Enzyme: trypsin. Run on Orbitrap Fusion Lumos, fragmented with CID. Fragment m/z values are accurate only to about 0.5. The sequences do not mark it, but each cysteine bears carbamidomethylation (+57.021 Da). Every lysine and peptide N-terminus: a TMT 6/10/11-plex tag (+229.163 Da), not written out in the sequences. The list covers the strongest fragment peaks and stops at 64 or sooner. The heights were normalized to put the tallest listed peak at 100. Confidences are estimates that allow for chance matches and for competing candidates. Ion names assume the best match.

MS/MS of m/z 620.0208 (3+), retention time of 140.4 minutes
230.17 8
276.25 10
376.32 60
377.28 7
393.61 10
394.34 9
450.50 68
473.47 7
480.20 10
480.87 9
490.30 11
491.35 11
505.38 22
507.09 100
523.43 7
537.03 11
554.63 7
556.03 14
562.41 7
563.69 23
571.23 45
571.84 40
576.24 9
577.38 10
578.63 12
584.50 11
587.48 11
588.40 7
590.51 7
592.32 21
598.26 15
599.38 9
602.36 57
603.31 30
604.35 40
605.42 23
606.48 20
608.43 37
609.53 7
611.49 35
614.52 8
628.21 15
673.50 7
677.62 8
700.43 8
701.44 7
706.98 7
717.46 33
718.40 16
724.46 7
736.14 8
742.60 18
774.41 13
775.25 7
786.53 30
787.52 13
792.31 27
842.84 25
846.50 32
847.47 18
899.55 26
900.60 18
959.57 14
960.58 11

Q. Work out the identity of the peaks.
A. 276.25 [y2], 490.30 [y4], 604.35 [y5], 717.46 [y6], 846.50 [y7], 959.57 [y8], 480.20 [y8++], 537.03 [y9++], 673.50 [b4], 786.53 [b5], 899.55 [b6], 450.50 [b6++], 507.09 [b7++], 571.23 [b8++], 628.21 [b9++], 742.60 [b11++], 792.31 [b12++], 842.84 [b13++], 700.43 [y6-NH3], 584.50 [y10-H2O++], 562.41 [b8-H2O++], 718.40 [y6 13C], 787.52 [b5 13C], 847.47 [y7 13C], 900.60 [b6 13C]

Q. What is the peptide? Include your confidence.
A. ISDQLLLEINDVTR
ID confidence: 99%

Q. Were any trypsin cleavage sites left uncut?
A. There are none.

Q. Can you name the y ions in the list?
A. y2, y4, y5, y6, y7, y8 and y9.